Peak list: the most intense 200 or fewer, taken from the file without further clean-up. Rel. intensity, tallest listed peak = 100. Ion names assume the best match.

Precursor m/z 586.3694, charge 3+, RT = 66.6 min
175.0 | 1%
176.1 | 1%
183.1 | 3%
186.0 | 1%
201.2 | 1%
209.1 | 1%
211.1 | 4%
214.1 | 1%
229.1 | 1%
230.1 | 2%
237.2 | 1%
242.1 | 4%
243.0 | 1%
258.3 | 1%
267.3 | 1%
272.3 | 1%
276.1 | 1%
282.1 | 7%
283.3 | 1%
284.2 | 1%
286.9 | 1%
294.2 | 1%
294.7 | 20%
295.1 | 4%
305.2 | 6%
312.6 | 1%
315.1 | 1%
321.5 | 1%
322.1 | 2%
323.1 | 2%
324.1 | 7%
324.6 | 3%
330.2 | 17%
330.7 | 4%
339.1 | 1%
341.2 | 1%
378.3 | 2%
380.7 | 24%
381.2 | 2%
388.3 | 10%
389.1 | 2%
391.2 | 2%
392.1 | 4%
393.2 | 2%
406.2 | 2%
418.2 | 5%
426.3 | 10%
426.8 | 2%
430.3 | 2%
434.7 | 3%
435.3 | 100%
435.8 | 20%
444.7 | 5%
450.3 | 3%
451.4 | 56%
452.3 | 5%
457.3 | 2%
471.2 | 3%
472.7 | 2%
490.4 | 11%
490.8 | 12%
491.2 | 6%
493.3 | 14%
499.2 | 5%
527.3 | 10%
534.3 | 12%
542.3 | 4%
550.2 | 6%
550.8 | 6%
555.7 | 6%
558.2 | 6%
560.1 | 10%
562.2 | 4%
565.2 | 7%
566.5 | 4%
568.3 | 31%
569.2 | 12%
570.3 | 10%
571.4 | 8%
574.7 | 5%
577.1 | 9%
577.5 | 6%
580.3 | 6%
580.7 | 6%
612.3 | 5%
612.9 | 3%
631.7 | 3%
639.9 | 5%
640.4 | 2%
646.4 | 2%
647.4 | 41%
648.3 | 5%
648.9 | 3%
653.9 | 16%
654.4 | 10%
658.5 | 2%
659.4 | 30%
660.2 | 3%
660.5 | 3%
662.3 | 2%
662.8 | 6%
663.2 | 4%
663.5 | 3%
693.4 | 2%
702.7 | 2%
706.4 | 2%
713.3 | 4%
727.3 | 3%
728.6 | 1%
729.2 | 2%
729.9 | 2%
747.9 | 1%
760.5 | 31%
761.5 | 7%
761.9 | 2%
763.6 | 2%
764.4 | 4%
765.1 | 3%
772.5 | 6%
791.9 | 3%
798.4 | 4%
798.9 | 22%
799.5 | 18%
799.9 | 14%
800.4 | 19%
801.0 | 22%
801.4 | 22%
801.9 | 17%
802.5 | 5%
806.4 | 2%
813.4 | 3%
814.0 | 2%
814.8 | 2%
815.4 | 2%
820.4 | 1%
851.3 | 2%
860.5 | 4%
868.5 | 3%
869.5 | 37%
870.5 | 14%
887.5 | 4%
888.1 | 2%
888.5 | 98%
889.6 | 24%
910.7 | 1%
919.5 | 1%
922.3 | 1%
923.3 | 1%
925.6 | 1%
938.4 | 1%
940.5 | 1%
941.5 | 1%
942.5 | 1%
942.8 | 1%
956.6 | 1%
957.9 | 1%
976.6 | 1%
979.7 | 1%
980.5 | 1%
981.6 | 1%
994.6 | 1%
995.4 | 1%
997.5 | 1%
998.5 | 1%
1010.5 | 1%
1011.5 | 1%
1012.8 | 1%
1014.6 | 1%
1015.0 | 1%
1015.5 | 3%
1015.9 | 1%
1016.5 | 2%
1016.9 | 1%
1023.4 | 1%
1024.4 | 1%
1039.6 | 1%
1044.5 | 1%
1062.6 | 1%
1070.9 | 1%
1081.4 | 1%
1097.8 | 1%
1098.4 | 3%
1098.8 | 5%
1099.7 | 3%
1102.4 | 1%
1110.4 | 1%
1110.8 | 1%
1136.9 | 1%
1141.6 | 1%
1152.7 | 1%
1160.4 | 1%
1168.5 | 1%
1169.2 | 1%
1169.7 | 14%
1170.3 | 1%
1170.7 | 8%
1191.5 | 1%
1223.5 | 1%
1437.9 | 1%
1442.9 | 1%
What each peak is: y1 +K(+304.21) 451.4 | y2^2 +H 294.7 | y3 +A 659.4 | y3^2 330.2 | y4 +L 772.5 | y5 +P 869.5 | y5^2 435.3 | y8^2 +LLQ 612.3 | b1 +(+304.21)-T 406.2 | b2 +Q 534.3 | b3 +L 647.4 | b4 +L 760.5 | b5 +Q 888.5 | b5^2 444.7 | b6^2 +P 493.3 | b7 +L 1098.8 | b8 +A 1169.7 | b9^2 +H 653.9 | y6-NH3^2 or y6-H2O^2 490.8 | y1 M+1 452.3 | b3 M+1 648.3 | b4 M+1 761.5 | y5 M+1 870.5 | b5 M+1 889.6 | b7 M+1 1099.7
Sequence: (+304.21)-TQLLQPLAHK(+304.21)
Probability: 0.99
Molecular formula: C68[13C]14H139N17[15N]4O20
Mass error: +0.4 ppm
Matched intensity: 47%
Cleavages seen: 9 of 9
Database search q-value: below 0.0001
Precursor neutral mass: 1756.086 Da
Residues whose order the peaks leave open: none

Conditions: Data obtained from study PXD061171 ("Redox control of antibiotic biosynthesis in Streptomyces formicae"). The sample derives from Streptomyces formicae. Experimental condition: material: whole-cell biomass; medium: SFM agar; time: 5 days growth. The peptides result from digestion with trypsin. The spectra come from Orbitrap Eclipse, and fragmentation was by CID. Fragment tolerance: 0.5 m/z.